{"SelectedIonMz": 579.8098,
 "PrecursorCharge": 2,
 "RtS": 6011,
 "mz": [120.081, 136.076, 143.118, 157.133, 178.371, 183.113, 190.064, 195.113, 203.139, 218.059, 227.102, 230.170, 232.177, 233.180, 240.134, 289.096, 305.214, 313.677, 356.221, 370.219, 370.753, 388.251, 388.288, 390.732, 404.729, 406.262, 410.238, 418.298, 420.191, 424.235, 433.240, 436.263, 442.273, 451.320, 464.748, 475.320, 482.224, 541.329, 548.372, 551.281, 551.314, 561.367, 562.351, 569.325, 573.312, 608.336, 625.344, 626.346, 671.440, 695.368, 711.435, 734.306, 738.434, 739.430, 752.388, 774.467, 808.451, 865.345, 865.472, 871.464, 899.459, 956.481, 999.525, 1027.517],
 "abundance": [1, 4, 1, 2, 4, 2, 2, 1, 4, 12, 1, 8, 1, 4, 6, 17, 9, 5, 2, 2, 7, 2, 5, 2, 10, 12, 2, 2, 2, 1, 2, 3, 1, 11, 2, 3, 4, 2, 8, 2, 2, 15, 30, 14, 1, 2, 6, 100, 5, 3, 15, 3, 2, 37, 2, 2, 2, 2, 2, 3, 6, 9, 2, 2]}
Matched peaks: y2 +AI (203.139) | y4 +C(cam)G (420.191) | b1 +(tmtpro)-T (406.262) | b2 +Y (569.325) | b3 +G (626.346) | b4 +I (739.430) | b5 +C(cam) (899.459) | b6 +G (956.481) | b7 +A (1027.517) | b2-H2O (551.314) | b3-H2O (608.336) | a2 (541.329) | a4 (711.435) | a5 (871.464) | a7 (999.525) | int(C(cam)G-CO) (190.064) | int(C(cam)G) (218.059) | int(C(cam)GA) (289.096) | Y immonium (136.076) | whole tag (305.214)
Peptide candidates:
* (tmtpro)-TYGIC(cam)GAI: high, 99%
Theoretical neutral mass: 1157.6075 Da
Bonds covered: 7 of 7
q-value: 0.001
Cleavage: one end was not made by the enzyme
Residues whose order the peaks leave open: none

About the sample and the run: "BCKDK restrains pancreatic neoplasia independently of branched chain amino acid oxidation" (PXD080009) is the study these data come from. This one is from Mus musculus. The sample: material: pancreas tissue; extract: phosphopeptide enrichment (Fe-NTA). Peptides were generated by digestion with trypsin. The peptide ions were fragmented by HCD; the mass spectrometer was Orbitrap Fusion Lumos.